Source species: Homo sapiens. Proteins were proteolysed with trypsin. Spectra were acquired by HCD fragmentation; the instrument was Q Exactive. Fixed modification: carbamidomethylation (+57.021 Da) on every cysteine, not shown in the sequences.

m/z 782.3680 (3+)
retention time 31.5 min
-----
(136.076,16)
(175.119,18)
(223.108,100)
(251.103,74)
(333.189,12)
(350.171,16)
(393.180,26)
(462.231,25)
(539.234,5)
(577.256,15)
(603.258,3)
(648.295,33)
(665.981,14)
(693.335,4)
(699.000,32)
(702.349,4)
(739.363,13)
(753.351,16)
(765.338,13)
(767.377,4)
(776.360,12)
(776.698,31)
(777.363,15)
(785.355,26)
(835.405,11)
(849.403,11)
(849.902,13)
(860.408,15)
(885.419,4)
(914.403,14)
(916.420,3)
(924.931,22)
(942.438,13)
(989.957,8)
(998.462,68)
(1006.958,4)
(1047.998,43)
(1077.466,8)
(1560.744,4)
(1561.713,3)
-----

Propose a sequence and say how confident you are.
{"SYVFQ(deam)TRKEQYEHADEASR": 0.98}

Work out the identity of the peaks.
{"223.11": "a2", "251.10": "b2", "998.46": "y16 2+", "1048.00": "y17 2+", "648.30": "y6", "699.00": "y17 3+", "776.70": "precursor-NH3 3+", "785.36": "y7", "393.18": "y7 2+", "462.23": "y4", "924.93": "y15 2+", "175.12": "y1", "753.35": "y18 3+", "136.08": "immonium Y", "350.17": "b3", "577.26": "y5", "860.41": "y14 2+", "914.40": "y8", "665.98": "y16 3+", "849.90": "b13 2+ iso1", "942.44": "b15 2+", "776.36": "precursor-H2O 3+", "333.19": "y3", "849.40": "b13 2+", "1077.47": "y9", "989.96": "y16-NH3 2+", "539.23": "y9 2+", "1560.74": "b12", "1006.96": "b16 2+", "603.26": "y10 2+", "916.42": "y15-NH3 2+"}